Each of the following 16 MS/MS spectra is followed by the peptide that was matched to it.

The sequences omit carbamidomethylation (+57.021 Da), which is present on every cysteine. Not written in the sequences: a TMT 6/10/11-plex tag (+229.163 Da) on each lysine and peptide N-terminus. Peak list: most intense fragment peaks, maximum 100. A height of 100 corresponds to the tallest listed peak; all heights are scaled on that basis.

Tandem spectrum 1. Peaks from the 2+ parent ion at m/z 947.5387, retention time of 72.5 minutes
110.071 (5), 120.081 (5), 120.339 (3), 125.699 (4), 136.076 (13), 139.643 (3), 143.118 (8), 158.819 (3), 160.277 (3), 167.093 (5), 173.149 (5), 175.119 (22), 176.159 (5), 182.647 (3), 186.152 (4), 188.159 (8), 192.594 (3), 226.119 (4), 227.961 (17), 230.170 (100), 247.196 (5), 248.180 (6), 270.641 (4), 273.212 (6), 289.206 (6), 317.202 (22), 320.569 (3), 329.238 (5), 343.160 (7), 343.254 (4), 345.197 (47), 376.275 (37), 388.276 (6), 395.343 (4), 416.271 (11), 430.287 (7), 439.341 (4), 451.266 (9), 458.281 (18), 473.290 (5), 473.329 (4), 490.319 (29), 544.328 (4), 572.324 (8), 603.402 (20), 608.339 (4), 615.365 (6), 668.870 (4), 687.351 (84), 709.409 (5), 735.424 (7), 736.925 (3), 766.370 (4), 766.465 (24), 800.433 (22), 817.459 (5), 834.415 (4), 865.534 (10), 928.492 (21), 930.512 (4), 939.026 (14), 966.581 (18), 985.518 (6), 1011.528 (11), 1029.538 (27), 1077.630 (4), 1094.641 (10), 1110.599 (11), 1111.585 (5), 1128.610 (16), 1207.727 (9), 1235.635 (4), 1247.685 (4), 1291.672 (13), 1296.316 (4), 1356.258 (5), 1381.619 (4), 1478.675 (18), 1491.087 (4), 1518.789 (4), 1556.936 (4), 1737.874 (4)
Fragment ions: [(136.076, "Imm-Y"), (230.170, "cleaved tag"), (317.202, "a1"), (343.160, "int. LND"), (345.197, "b1"), (376.275, "y1"), (430.287, "a2"), (458.281, "b2"), (473.290, "y2-NH3"), (490.319, "y2"), (544.328, "a3"), (572.324, "b3"), (603.402, "y3"), (687.351, "b4"), (766.465, "y4"), (800.433, "b5"), (865.534, "y5"), (928.492, "b6"), (939.026, "precursor-NH3++"), (966.581, "y6"), (1011.528, "b7-H2O"), (1029.538, "b7"), (1094.641, "y7"), (1110.599, "b8-H2O"), (1111.585, "b8-NH3"), (1128.610, "b8"), (1207.727, "y8"), (1291.672, "b9"), (1518.789, "b11")]
Sequence: DLNDLQTVYLNK (0.99)
Precursor mass error: +0.8 ppm | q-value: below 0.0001 | Source protein: Laminin subunit beta-1 (LanB1, P11046) | Taxon: Drosophila melanogaster | Stretches of unproven order: none

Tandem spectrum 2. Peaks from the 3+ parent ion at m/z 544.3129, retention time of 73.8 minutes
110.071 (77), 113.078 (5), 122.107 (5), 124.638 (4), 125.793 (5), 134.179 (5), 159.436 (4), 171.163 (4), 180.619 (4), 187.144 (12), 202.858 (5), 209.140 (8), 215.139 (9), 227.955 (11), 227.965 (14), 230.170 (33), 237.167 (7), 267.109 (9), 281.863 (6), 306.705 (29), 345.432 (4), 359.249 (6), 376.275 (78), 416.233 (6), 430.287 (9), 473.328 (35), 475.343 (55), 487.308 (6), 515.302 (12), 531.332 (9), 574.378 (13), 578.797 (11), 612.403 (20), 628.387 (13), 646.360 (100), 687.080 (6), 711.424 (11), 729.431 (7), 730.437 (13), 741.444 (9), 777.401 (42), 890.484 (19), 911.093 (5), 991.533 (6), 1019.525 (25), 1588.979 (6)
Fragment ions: [(110.071, "Imm-H"), (187.144, "int. LT-CO"), (215.139, "int. LT"), (230.170, "cleaved tag"), (267.109, "int. EH"), (306.705, "y3++"), (359.249, "y1-NH3"), (376.275, "y1"), (430.287, "b2"), (475.343, "y2"), (531.332, "b3"), (578.797, "b8++"), (612.403, "y3"), (646.360, "b4"), (741.444, "y4"), (777.401, "b5"), (890.484, "b6"), (991.533, "a7"), (1019.525, "b7")]
Sequence: SLTDMLEHVK (0.99)
Precursor mass error: +0.2 ppm | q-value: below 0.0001 | Source protein: Rhea, isoform B (rhea, Q9VSL8) | Taxon: Drosophila melanogaster | Stretches of unproven order: S1-L2

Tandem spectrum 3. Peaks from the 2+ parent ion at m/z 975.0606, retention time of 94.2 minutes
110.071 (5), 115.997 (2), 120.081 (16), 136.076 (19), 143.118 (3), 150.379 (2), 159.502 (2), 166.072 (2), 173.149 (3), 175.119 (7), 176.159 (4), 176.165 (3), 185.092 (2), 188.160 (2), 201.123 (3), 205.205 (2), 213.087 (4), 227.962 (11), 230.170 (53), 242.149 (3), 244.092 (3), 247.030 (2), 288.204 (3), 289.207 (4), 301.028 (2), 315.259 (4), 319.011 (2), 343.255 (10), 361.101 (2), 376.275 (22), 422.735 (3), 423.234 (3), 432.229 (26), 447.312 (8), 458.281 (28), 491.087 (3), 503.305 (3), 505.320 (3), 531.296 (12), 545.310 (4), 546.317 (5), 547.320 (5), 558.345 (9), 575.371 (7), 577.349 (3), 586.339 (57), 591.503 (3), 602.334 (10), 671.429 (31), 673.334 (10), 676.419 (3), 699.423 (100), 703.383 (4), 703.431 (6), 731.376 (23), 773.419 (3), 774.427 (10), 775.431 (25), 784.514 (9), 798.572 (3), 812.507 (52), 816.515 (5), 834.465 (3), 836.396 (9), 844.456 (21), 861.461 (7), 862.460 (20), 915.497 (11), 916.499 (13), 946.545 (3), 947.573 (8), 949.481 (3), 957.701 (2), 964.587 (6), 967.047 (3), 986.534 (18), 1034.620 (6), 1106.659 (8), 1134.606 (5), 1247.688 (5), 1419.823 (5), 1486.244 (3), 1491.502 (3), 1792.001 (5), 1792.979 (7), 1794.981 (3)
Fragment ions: [(120.081, "Imm-F"), (230.170, "cleaved tag"), (289.207, "a1"), (376.275, "y1"), (432.229, "b2"), (447.312, "y2"), (503.305, "a3"), (531.296, "b3"), (558.345, "y3-NH3"), (575.371, "y3"), (602.334, "b4"), (703.383, "a5"), (703.431, "y4"), (731.376, "b5"), (816.515, "y5"), (844.456, "b6"), (915.497, "b7"), (916.499, "b7 iso1"), (986.534, "b8"), (1034.620, "y7")]
Sequence: SDVAELAAFLQQAK (0.99)
Precursor mass error: +1.6 ppm | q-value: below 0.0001 | Source protein: Calcyclin-binding protein (Dmel\CG3226, Q9W3Y3) | Taxon: Drosophila melanogaster | Stretches of unproven order: S1-D2

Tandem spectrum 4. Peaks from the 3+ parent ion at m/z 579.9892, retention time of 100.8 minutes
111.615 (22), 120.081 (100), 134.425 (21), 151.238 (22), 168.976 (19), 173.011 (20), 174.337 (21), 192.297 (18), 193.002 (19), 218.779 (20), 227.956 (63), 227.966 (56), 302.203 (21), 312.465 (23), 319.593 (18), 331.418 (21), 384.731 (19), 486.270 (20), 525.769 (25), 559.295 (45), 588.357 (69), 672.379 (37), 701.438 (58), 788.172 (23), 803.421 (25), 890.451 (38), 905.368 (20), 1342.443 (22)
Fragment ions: [(120.081, "Imm-F"), (559.295, "y5"), (588.357, "b4"), (672.379, "y6"), (701.438, "b5"), (803.421, "y7"), (890.451, "y8")]
Sequence: ALSSLFSMLNQAAR (0.90)
Precursor mass error: +0.7 ppm | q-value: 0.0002 | Source protein: Dynein heavy chain, cytoplasmic (Dhc64C, P37276) | Taxon: Drosophila melanogaster | Stretches of unproven order: A1-S4, N10-R14

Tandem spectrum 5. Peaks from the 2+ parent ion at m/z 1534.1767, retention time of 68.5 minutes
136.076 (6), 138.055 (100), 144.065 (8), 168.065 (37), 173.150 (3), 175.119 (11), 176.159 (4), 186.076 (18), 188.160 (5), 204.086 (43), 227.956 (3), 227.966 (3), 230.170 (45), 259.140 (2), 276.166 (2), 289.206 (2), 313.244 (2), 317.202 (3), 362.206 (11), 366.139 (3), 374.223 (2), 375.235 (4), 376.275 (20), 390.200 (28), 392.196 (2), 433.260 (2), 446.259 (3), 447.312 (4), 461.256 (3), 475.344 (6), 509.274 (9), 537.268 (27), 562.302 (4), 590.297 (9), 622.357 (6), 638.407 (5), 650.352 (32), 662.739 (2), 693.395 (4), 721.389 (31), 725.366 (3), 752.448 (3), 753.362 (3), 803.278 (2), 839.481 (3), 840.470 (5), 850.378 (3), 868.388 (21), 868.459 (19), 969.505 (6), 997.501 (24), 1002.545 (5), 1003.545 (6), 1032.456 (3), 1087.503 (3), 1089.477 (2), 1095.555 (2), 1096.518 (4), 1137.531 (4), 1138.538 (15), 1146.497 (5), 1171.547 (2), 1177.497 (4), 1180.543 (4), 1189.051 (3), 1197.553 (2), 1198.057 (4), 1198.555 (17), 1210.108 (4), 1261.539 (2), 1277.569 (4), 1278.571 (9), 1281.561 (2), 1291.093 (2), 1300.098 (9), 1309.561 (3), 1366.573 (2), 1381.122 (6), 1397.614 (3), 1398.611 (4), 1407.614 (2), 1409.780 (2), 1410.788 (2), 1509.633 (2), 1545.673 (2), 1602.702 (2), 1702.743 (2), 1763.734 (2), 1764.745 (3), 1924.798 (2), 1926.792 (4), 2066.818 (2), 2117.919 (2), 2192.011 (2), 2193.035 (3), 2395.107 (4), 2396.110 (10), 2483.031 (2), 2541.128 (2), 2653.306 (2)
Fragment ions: [(136.076, "Imm-Y"), (230.170, "cleaved tag"), (289.206, "a1"), (317.202, "b1"), (374.223, "b2"), (376.275, "y1"), (433.260, "a3"), (461.256, "b3"), (475.344, "y2"), (562.302, "a4"), (590.297, "b4"), (638.407, "y3"), (725.366, "a5"), (752.448, "y4"), (753.362, "b5"), (839.481, "y5"), (850.378, "b6-H2O"), (868.388, "b6"), (1002.545, "y6"), (1509.633, "b13")]
Sequence: SGSEYDYGGYGSGYDYDYSNYVK (0.90)
Precursor mass error: -2.0 ppm | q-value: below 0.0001 | Source protein: Heterogeneous nuclear ribonucleoprotein 27C (Hrb27C, P48809) | Taxon: Drosophila melanogaster | Stretches of unproven order: Y7-G13, Y14-D17

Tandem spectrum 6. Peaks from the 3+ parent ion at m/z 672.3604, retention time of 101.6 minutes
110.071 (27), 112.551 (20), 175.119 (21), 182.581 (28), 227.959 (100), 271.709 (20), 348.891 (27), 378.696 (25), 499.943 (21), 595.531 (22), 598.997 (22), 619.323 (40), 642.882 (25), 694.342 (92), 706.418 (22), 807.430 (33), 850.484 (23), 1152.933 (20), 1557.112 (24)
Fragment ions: [(110.071, "Imm-H"), (175.119, "y1"), (378.696, "y6++"), (619.323, "y5"), (694.342, "b4"), (807.430, "b5")]
Sequence: GMFEILEPLHAMLER (0.90)
Precursor mass error: +0.5 ppm | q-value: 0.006 | Stretches of unproven order: G1-E4, L6-L9, A11-E14

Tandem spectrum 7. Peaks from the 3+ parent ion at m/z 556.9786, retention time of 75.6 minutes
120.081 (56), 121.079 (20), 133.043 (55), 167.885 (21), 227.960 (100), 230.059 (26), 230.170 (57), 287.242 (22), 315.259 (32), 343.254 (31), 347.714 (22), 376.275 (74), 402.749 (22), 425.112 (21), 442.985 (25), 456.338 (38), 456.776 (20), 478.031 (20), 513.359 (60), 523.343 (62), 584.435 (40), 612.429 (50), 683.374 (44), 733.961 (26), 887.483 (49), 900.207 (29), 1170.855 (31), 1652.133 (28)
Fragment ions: [(120.081, "Imm-F"), (133.043, "Imm-C(cam)"), (230.170, "cleaved tag"), (315.259, "a1"), (343.254, "b1"), (376.275, "y1"), (456.338, "b2"), (513.359, "b3"), (523.343, "y2"), (584.435, "a4"), (612.429, "b4"), (683.374, "y3"), (887.483, "b6")]
Sequence: IIGVCDVCFK (0.99)
Precursor mass error: -0.3 ppm | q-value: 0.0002 | Source protein: Eukaryotic translation initiation factor 3 subunit M (eIF3m, Q7JVI3) | Taxon: Drosophila melanogaster | Stretches of unproven order: C5-D6

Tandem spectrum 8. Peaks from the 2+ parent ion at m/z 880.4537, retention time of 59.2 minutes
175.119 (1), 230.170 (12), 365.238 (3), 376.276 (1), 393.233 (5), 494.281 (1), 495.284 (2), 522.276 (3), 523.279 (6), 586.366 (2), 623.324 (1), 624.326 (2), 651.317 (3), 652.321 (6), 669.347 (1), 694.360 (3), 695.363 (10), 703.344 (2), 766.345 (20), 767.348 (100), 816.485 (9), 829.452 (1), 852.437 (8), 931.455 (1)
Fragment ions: [(175.119, "y1"), (230.170, "cleaved tag"), (586.366, "y5"), (703.344, "b5"), (829.452, "y8"), (931.455, "b7")]
Sequence: DSGVDIDAGDALVQR (0.90)
Precursor mass error: -1.3 ppm | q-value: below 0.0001 | Stretches of unproven order: D1-D5, I6-D7, A8-D10, A11-Q14

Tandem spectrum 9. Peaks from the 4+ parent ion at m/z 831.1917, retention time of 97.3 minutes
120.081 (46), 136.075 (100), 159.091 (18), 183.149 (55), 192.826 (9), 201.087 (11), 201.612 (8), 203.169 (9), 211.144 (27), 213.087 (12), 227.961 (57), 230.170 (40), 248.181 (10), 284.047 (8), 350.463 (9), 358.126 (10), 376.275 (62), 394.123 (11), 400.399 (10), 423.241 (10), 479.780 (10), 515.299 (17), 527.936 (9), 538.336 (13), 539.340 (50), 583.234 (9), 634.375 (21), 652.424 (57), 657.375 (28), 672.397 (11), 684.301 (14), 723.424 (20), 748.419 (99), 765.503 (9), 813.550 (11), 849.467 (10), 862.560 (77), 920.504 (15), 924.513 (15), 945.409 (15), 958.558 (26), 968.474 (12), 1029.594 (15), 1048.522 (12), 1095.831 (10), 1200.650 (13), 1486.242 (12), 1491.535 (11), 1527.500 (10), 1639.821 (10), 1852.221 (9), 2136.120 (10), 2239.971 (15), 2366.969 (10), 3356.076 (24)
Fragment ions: [(136.075, "Imm-Y"), (183.149, "int. PI-CO"), (201.087, "int. AE"), (211.144, "int. PI"), (230.170, "cleaved tag"), (376.275, "y1"), (394.123, "int. YDD"), (539.340, "y2"), (634.375, "b4"), (652.424, "y3"), (748.419, "b5"), (765.503, "y4"), (862.560, "y5"), (958.558, "b7"), (1029.594, "b8"), (1200.650, "b10")]
Sequence: YALGNPIAGNLYQAEYDDYVPILYK (0.90)
Precursor mass error: +0.1 ppm | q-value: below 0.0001 | Source protein: GH25425p (Dmel\CG6180, Q9VK60) | Taxon: Drosophila melanogaster | Stretches of unproven order: Y1-G4, P6-I7, G9-N10, L11-V20

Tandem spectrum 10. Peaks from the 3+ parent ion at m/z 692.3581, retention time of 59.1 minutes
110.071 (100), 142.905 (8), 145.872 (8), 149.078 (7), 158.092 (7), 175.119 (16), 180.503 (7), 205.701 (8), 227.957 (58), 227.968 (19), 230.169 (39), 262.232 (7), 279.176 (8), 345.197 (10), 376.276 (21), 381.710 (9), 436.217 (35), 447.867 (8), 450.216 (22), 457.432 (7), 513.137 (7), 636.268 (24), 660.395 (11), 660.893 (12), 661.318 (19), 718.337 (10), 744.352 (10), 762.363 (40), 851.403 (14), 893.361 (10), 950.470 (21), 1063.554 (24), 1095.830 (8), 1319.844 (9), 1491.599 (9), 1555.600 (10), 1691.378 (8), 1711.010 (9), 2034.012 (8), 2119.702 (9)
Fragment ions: [(110.071, "Imm-H"), (158.092, "y1-NH3"), (175.119, "y1"), (230.169, "cleaved tag"), (345.197, "b1"), (450.216, "b6++"), (661.318, "b4"), (744.352, "b5-H2O"), (762.363, "b5"), (851.403, "y8"), (950.470, "y9"), (1063.554, "y10")]
Sequence: DVGCTHLIVSTACGSLR (0.99)
Precursor mass error: +1.1 ppm | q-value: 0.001 | Source protein: S-methyl-5'-thioadenosine phosphorylase (Mtap, Q9V813) | Taxon: Drosophila melanogaster | Stretches of unproven order: V2-C4, S10-L16

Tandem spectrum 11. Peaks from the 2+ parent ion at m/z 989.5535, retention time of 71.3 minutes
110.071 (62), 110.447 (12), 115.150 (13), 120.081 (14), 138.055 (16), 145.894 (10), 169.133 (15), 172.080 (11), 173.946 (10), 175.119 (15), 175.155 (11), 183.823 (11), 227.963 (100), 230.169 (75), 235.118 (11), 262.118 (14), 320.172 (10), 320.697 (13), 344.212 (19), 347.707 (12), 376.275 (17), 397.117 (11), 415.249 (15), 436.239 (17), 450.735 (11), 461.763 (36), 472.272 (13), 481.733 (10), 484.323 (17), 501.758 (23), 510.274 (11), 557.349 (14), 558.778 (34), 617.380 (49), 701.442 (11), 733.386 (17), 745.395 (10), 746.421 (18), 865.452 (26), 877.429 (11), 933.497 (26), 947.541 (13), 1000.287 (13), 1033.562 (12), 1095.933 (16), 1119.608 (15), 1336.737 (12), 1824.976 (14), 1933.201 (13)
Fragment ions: [(120.081, "Imm-F"), (230.169, "cleaved tag"), (262.118, "int. GFG"), (344.212, "b1"), (376.275, "y1"), (415.249, "b2"), (472.272, "b3"), (617.380, "y4"), (733.386, "b6"), (746.421, "y5"), (933.497, "b8"), (1119.608, "b10")]
Sequence: NAGFGGLSVSIEGPSK (0.99)
Precursor mass error: -0.6 ppm | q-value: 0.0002 | Stretches of unproven order: F4-G6, L7-S8, V9-S10, G13-S15

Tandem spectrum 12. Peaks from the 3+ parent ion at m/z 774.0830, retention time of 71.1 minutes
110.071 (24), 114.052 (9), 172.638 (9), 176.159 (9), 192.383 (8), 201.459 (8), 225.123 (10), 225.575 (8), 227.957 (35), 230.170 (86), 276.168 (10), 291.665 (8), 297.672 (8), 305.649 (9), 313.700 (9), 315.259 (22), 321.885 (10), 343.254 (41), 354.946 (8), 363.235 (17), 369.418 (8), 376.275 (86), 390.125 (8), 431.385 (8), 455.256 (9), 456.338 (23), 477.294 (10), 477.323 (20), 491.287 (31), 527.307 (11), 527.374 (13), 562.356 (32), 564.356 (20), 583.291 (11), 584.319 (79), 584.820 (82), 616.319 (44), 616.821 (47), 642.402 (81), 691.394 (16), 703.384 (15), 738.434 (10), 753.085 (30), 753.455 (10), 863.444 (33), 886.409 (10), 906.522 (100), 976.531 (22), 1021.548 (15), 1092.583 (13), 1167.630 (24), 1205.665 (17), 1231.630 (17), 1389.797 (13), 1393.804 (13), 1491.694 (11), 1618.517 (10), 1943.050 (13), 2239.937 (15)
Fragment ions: [(230.170, "cleaved tag"), (376.275, "y1"), (562.356, "y2"), (616.319, "b9++"), (616.821, "b9++ iso1"), (691.394, "y3"), (753.455, "b5-CH4SO"), (863.444, "y5"), (976.531, "y6"), (1167.630, "b9-CH4SO"), (1231.630, "b9"), (1393.804, "b11-CH4SO")]
Sequence: RM(ox)GQVVEADILGDEWK (0.90)
Precursor mass error: -1.2 ppm | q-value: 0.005 | Stretches of unproven order: R1-D9, G12-D13

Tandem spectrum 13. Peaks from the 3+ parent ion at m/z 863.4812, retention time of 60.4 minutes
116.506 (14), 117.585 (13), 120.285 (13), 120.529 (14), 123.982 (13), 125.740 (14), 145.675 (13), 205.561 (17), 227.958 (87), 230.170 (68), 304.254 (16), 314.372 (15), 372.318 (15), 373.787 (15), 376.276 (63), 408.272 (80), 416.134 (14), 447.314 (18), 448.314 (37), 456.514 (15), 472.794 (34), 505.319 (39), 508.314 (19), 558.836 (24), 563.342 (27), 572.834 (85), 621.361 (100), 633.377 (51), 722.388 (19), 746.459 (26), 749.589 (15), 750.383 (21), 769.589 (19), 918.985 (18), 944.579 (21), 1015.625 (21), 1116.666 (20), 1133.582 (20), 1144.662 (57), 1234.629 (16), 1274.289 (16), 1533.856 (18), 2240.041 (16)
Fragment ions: [(230.170, "cleaved tag"), (376.276, "y1"), (408.272, "b3++"), (472.794, "b4++"), (505.319, "y2"), (508.314, "b5++"), (572.834, "b6++"), (621.361, "b7++"), (633.377, "y3"), (746.459, "y4"), (944.579, "b4"), (1015.625, "b5"), (1116.666, "a6"), (1133.582, "y7"), (1144.662, "b6"), (1234.629, "y8")]
Sequence: KIDEAEPLTEEEIQEK (0.99)
Precursor mass error: +0.6 ppm | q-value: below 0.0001 | Source protein: Chromatin-remodeling complex ATPase chain Iswi (Iswi, Q24368) | Taxon: Drosophila melanogaster | Stretches of unproven order: K1-D3

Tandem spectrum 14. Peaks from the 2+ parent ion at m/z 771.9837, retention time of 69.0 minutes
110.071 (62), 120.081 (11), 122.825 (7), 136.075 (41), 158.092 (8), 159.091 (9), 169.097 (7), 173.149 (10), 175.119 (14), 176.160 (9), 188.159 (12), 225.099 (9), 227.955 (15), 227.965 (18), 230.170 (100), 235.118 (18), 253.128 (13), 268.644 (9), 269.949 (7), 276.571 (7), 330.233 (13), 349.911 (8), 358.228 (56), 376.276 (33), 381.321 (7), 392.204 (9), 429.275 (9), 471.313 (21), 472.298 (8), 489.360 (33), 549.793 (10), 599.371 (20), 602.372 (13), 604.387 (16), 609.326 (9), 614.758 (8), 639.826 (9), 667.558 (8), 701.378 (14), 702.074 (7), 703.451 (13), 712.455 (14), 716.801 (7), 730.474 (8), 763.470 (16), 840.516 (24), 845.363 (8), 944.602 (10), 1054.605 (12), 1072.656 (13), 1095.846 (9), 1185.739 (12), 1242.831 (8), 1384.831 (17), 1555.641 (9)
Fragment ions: [(230.170, "cleaved tag"), (330.233, "a1"), (358.228, "b1"), (376.276, "y1"), (471.313, "b2"), (489.360, "y2"), (599.371, "b3"), (604.387, "y3"), (703.451, "y4"), (712.455, "b4"), (763.470, "precursor-NH3++"), (840.516, "b5"), (944.602, "y6"), (1054.605, "b7"), (1072.656, "y7"), (1185.739, "y8")]
Sequence: QIQLQVDLK (0.99)
Precursor mass error: -1.2 ppm | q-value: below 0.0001 | Source protein: RE13646p (PNKP, Q8MZ20) | Taxon: Drosophila melanogaster | Stretches of unproven order: none

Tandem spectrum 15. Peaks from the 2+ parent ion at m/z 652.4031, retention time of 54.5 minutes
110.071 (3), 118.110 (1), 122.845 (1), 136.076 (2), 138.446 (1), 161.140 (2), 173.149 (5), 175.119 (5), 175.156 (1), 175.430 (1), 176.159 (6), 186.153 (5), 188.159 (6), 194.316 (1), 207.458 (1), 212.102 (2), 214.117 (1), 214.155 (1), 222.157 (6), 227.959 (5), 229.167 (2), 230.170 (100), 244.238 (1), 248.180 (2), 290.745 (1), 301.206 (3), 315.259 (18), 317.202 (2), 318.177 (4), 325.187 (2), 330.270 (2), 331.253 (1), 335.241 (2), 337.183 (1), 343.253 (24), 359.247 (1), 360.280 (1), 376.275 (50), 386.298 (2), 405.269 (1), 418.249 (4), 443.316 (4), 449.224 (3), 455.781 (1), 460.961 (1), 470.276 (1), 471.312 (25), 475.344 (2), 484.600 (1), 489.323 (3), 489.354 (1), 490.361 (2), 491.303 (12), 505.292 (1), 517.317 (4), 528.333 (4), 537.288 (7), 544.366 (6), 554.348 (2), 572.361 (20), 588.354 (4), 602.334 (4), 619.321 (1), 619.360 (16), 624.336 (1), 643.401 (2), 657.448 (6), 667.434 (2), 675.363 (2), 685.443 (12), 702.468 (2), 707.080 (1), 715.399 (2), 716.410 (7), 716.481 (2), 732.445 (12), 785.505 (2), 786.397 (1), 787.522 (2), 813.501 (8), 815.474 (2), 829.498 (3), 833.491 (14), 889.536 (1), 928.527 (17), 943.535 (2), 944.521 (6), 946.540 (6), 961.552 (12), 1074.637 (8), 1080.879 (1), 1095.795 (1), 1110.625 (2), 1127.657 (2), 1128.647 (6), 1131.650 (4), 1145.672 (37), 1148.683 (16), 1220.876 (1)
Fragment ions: [(230.170, "cleaved tag"), (315.259, "a1"), (343.253, "b1"), (359.247, "y1-NH3"), (376.275, "y1"), (443.316, "a2"), (471.312, "b2"), (491.303, "y2"), (544.366, "a3"), (554.348, "b3-H2O"), (572.361, "b3"), (602.334, "y3-NH3"), (619.360, "y3"), (643.401, "precursor-H2O++"), (657.448, "a4"), (667.434, "b4-H2O"), (685.443, "b4"), (732.445, "y4"), (785.505, "a5"), (813.501, "b5"), (815.474, "y5-H2O"), (833.491, "y5"), (928.527, "b6"), (943.535, "y6-H2O"), (944.521, "y6-NH3"), (961.552, "y6")]
Sequence: LQTLQDK (0.99)
Precursor mass error: +0.3 ppm | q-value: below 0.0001 | Source protein: Rootletin, isoform D (Root, Q9VCD1) | Taxon: Drosophila melanogaster | Stretches of unproven order: none

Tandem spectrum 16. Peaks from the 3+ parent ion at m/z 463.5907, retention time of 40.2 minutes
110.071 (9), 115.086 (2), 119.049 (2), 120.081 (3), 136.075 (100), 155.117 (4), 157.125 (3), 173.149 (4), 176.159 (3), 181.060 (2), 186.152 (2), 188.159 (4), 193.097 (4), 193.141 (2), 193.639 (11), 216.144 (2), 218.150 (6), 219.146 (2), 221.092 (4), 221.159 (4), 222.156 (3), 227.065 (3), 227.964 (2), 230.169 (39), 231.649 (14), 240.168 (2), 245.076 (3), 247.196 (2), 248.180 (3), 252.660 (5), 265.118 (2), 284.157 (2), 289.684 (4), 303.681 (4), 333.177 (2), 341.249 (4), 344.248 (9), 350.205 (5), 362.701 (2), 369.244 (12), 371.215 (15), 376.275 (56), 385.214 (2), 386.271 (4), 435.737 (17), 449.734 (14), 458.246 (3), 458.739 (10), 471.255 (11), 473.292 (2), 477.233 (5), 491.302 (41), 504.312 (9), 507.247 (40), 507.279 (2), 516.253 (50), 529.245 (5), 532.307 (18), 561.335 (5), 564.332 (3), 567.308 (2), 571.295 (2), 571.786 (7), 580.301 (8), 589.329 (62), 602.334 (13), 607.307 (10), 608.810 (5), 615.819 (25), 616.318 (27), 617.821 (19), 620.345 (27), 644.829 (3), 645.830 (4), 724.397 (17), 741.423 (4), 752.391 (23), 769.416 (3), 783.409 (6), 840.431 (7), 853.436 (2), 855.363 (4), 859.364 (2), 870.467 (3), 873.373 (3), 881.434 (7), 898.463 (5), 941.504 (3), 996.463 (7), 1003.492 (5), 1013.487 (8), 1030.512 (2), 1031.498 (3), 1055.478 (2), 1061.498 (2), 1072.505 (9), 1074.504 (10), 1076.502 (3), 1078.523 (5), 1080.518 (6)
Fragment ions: [(136.075, "Imm-Y"), (193.097, "int. YG-CO"), (193.639, "b1++"), (221.092, "int. YG"), (227.065, "int. ED-H2O"), (230.169, "cleaved tag"), (245.076, "int. ED"), (303.681, "b3++"), (376.275, "y1"), (385.214, "b4++"), (386.271, "b1"), (449.734, "b5++"), (473.292, "y2-H2O"), (491.302, "y2"), (507.247, "b6++"), (532.307, "b2-NH3"), (589.329, "b3-NH3"), (602.334, "y3-H2O"), (620.345, "y3"), (741.423, "a4"), (752.391, "b4-NH3"), (769.416, "b4"), (783.409, "y4"), (840.431, "y5"), (870.467, "a5"), (881.434, "b5-NH3"), (898.463, "b5"), (996.463, "b6-NH3"), (1003.492, "y6"), (1013.487, "b6")]
Sequence: RYGYEDK (0.99)
Precursor mass error: +0.1 ppm | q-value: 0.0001 | Source protein: Large ribosomal subunit protein mL51 (mRpL51, Q9VLJ9) | Taxon: Drosophila melanogaster | Stretches of unproven order: none

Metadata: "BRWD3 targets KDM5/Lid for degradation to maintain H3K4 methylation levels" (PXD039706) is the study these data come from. This one is from Drosophila melanogaster. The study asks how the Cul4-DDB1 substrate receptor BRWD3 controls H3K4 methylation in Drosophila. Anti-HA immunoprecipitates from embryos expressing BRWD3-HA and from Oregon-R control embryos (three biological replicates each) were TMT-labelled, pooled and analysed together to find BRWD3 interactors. Sample details: material: embryos; time: 18-24 h after egg laying; extract: anti-HA immunoprecipitation; mixed conditions: BRWD3-HA IP and Oregon-R control IP, 3 replicates each. Enzymatic digestion was performed using trypsin. Acquisition details: instrument Orbitrap Fusion, fragmentation HCD.